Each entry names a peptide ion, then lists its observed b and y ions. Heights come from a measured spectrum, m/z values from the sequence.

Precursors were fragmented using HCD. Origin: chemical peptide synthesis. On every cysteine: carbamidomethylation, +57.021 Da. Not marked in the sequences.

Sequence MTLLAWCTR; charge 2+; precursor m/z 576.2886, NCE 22
175.119;2 "y1"
233.095;26 "b2"
276.167;5 "y2"
346.180;29 "b3"
403.703;3 "y6 2+"
436.197;18 "y3"
459.264;21 "b4"
460.245;23 "y7 2+"
510.768;4 "y8 2+"
530.301;15 "b5"
622.277;71 "y4"
693.314;100 "y5"
716.380;4 "b6"
806.398;54 "y6"
876.411;1 "b7"
919.482;42 "y7"
1020.530;12 "y8"

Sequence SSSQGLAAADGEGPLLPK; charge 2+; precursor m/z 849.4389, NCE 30
147.113;20 "y1"
175.071;6 "b2"
244.166;100 "y2"
357.250;18 "y3"
447.183;8 "b5"
560.267;9 "b6"
567.386;11 "y5"
624.408;21 "y6"
631.305;7 "b7"
702.342;9 "b8"
773.379;7 "b9"
810.472;22 "y8"
925.499;28 "y9"
996.536;49 "y10"
1067.573;54 "y11"
1138.610;58 "y12"
1251.694;9 "y13"
1308.716;21 "y14"

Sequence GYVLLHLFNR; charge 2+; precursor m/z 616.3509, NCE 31
175.119;24 "y1"
221.092;46 "b2"
289.162;7 "y2"
320.160;88 "b3"
343.690;26 "y5 2+"
400.232;16 "y6 2+"
433.245;27 "b4"
436.230;19 "y3"
456.774;26 "y7 2+"
506.309;31 "y8 2+"
546.329;8 "b5"
549.314;42 "y4"
587.840;4 "y9 2+"
683.388;9 "b6"
686.373;100 "y5"
796.472;9 "b7"
799.457;56 "y6"
912.541;43 "y7"
1011.610;7 "y8"

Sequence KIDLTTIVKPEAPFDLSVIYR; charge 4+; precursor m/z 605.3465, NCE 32
175.119;10 "y1"
226.137;1 "y3 2+"
242.186;3 "b2"
275.671;3 "y4 2+"
319.187;2 "y5 2+"
338.182;19 "y2"
357.213;4 "b3"
375.729;2 "y6 2+"
393.242;1 "b7 2+"
451.266;65 "y3"
470.297;6 "b4"
545.303;1 "y14 3+"
550.335;48 "y4"
555.303;1 "y9 2+"
571.345;7 "b5"
619.871;3 "b11 2+"
623.684;2 "b17 3+"
637.367;100 "y5"
655.390;41 "b12 2+"
672.393;11 "b6"
703.916;3 "b13 2+"
750.451;17 "y6"
767.917;1 "y13 2+"
777.451;7 "b14 2+"
785.477;12 "b7"
817.451;1 "y14 2+"
834.964;56 "b15 2+"
865.478;19 "y7"
891.506;3 "b16 2+"
935.022;1 "b17 2+"
984.556;1 "b18 2+"
1109.599;1 "y9"
1180.636;1 "y10"
1238.735;1 "b11"
1309.773;3 "b12"
1406.731;1 "y12"

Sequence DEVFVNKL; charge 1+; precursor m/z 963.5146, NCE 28
245.077;30 "b2"
260.197;17 "y2"
344.145;100 "b3"
374.240;55 "y3"
473.308;29 "y4"
491.214;88 "b4"
590.282;35 "b5"
620.377;31 "y5"
704.325;8 "b6"
719.445;13 "y6"
832.420;4 "b7"
848.488;6 "y7"

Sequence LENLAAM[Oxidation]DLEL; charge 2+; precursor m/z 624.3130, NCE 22
132.102;77 "y1"
243.134;100 "b2"
261.145;33 "y2"
357.177;23 "b3"
470.261;22 "b4"
541.298;34 "b5"
612.335;31 "b6"
636.291;24 "y5"
707.328;21 "y6"
759.371;22 "b7"
778.365;10 "y7"
874.398;79 "b8"
987.482;59 "b9"
1116.524;74 "b10"

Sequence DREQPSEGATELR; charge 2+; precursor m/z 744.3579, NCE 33
175.119;26 "y1"
272.135;6 "b2"
288.203;57 "y2"
401.178;12 "b3"
417.246;1 "y3"
450.196;1 "b8 2+"
480.243;4 "y9 2+"
485.715;2 "b9 2+"
518.293;2 "y4"
529.237;11 "b4"
536.239;1 "b10 2+"
544.273;1 "y10 2+"
589.330;2 "y5"
600.760;1 "b11 2+"
626.289;1 "b5"
646.352;18 "y6"
686.844;100 "y12 2+"
713.321;3 "b6"
775.394;3 "y7"
842.364;10 "b7"
862.427;4 "y8"
899.385;3 "b8"
959.479;34 "y9"
970.422;5 "b9"
1071.470;5 "b10"
1087.538;6 "y10"
1200.513;31 "b11"
1216.580;9 "y11"
1313.597;6 "b12"

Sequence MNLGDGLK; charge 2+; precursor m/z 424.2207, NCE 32
147.113;100 "y1"
246.091;62 "b2"
260.197;21 "y2"
317.218;67 "y3"
432.245;13 "y4"
489.267;72 "y5"
602.351;78 "y6"
716.394;82 "y7"

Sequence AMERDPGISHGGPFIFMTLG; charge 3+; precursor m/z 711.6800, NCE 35
189.123;15 "y2"
290.171;3 "y3"
421.212;1 "y4"
488.229;4 "b4"
547.756;6 "b10 2+"
576.267;9 "b11 2+"
603.255;40 "b5"
604.777;42 "b12 2+"
653.304;10 "b13 2+"
726.838;100 "b14 2+"
757.330;2 "b7"
783.380;59 "b15 2+"
856.914;22 "b16 2+"
870.414;12 "b8"
922.435;2 "b17 2+"
957.446;10 "b9"
1094.505;10 "b10"
1151.526;4 "b11"
1208.548;6 "b12"

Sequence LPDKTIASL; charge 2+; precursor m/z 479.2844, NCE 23
132.102;9 "y1"
211.144;5 "b2"
219.134;19 "y2"
290.171;2 "y3"
326.171;1 "b3"
370.221;1 "b7 2+"
403.255;1 "y4"
413.737;10 "b8 2+"
422.742;100 "y8 2+"
454.266;1 "b4"
504.303;1 "y5"
555.314;2 "b5"
632.398;2 "y6"
668.398;4 "b6"
739.435;18 "b7"
747.425;15 "y7"
826.467;13 "b8"
844.477;30 "y8"

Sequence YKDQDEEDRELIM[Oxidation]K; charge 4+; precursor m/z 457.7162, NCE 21
147.113;4 "y1"
204.100;1 "b3 2+"
260.662;1 "y4 2+"
268.129;4 "b4 2+"
292.166;5 "b2"
294.148;5 "y2"
325.643;26 "b5 2+"
390.164;15 "b6 2+"
393.529;2 "y9 3+"
403.234;5 "y6 2+"
431.871;4 "y10 3+"
436.849;2 "b10 3+"
454.685;4 "b7 2+"
460.747;40 "y7 2+"
474.557;2 "y11 3+"
512.900;8 "y12 3+"
520.316;2 "y4"
525.268;95 "y8 2+"
535.251;4 "b4"
555.598;100 "y13 3+"
561.251;1 "b13 3+"
589.790;59 "y9 2+"
647.303;25 "y10 2+"
650.278;8 "b5"
654.771;4 "b10 2+"
711.313;5 "b11 2+"
767.855;3 "b12 2+"
768.846;4 "y12 2+"
779.321;2 "b6"

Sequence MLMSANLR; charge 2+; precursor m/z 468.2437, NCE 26
175.119;2 "y1"
245.132;33 "b2"
346.181;3 "y6 2+"
376.172;2 "b3"
402.246;2 "y3"
402.723;1 "y7 2+"
473.283;7 "y4"
560.315;40 "y5"
691.356;100 "y6"
804.440;20 "y7"

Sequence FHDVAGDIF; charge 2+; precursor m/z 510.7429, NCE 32
166.086;96 "y1"
279.170;4 "y2"
285.135;35 "b2"
400.162;35 "b3"
499.230;25 "b4"
570.267;23 "b5"
627.289;9 "b6"
742.315;100 "b7"
855.400;17 "b8"